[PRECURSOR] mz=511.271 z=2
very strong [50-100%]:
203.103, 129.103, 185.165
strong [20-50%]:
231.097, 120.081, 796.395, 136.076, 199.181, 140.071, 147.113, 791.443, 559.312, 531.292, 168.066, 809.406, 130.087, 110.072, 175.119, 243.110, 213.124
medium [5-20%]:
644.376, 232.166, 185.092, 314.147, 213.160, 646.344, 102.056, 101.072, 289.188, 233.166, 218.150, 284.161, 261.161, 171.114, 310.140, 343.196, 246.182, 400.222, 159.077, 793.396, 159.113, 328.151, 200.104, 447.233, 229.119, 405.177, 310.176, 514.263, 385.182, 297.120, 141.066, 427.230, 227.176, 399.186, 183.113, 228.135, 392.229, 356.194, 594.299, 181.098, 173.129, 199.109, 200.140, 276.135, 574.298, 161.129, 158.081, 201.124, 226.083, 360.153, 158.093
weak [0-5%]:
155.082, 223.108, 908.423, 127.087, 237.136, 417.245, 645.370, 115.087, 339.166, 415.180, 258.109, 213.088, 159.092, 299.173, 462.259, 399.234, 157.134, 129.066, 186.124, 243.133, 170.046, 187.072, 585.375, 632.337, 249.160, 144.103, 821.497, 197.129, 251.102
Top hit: TEFLNQAAK
Probability correct: 0.99
Other contenders: none
Mods: none | Elemental formula: C45H72N12O15 | Matched intensity: 42% | Cleavages seen: 7 of 8 | Residues whose order the peaks leave open: T1-E2
Assignments:
101.072	immonium Q
102.056	immonium E
120.081	immonium F
129.103	y1-H2O
130.087	y1-NH3
147.113	y1
200.140	y2-H2O
201.124	y2-NH3
203.103	a2
213.088	b2-H2O
218.150	y2
231.097	b2
289.188	y3
314.147	int(NQA)
356.194	int(LNQ)
360.153	b3-H2O
385.182	int(NQAA)
399.234	y4-H2O
400.222	y4-NH3
417.245	y4
427.230	int(LNQA)
514.263	y5-NH3
531.292	y5
644.376	y6
791.443	y7

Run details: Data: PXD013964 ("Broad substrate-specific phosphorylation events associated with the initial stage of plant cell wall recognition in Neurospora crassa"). Derived from Neurospora crassa. Experimental condition: strain: FGSC 2489; genotype: wild type; medium: Vogel's salts, pre-grown on 2% sucrose; treatment: cellobiose; dose: 0.5%; time: 2 minute. The enzyme used for digestion was trypsin. Instrument for these spectra: Q Exactive.